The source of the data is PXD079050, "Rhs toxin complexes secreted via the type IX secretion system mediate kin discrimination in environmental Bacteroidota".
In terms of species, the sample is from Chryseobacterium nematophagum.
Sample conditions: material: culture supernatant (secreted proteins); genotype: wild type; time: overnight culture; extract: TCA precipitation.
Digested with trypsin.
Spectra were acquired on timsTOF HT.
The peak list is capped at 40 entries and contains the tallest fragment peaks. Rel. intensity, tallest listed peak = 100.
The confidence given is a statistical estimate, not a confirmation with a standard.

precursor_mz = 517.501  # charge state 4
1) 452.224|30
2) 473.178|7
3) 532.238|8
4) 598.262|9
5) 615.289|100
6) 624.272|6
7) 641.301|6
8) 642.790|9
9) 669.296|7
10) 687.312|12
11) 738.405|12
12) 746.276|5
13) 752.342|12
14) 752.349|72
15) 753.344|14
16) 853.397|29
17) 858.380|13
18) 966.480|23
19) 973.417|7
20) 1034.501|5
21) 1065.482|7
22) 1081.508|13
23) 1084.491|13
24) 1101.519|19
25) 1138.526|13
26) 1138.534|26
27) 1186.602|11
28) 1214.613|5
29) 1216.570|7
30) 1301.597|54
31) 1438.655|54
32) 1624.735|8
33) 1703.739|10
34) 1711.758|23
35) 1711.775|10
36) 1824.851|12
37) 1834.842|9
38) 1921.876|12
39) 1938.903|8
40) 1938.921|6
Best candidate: KNISWHYGDLTHYYNR - 99%
Modifications: none
Elemental formula: C95H131N27O26
Calculated monoisotopic mass: 2065.9759 Da
Explained intensity: 74%
Bond coverage: 13 of 15
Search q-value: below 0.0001
Source protein: T9SS C-terminal target domain-containing protein (D1632_11065, A0A3M7LF51)
Stretches of unproven order: Y14-R16
Ions assigned: {"y3": 452.224, "y4": 615.289, "y5": 752.349, "y6": 853.397, "y7": 966.480, "y8": 1081.508, "y9": 1138.526, "y10": 1301.597, "y11": 1438.655, "y12": 1624.735, "y13": 1711.758, "y14": 1824.851, "y15": 1938.903, "b9": 1101.519, "b10": 1214.613, "y4-NH3": 598.262, "y10-NH3++": 642.790, "y15-NH3": 1921.876, "b9-NH3": 1084.491, "a10": 1186.602, "internal HYGD": 473.178}